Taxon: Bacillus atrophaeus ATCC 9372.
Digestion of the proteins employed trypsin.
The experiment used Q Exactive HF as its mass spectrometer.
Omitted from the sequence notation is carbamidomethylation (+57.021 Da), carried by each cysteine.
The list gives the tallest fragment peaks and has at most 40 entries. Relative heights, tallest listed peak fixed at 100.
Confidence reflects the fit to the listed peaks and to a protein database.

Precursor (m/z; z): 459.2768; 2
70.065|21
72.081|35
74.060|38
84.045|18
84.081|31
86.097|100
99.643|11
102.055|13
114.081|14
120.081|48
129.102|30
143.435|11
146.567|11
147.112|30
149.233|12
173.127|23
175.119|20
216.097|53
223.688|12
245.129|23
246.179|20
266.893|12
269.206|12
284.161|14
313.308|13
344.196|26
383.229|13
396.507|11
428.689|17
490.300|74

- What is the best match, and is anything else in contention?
  TNLVPFVK
Confidence: 98%
Other contenders: n/a

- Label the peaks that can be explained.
  imm P 70.065
imm V 72.081
a1+ 74.060
imm K-NH3 84.081
imm L/I 86.097
imm F 120.081
y1-H2O+ 129.102
y1+ 147.112
b2+ 216.097
int(PF) 245.129
y2+ 246.179
int(VPF) 344.196
y4+ 490.300

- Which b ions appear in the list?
  b2.

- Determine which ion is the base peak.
  The signal at m/z 86.097 corresponds to imm L/I, namely the immonium ion of leucine or isoleucine.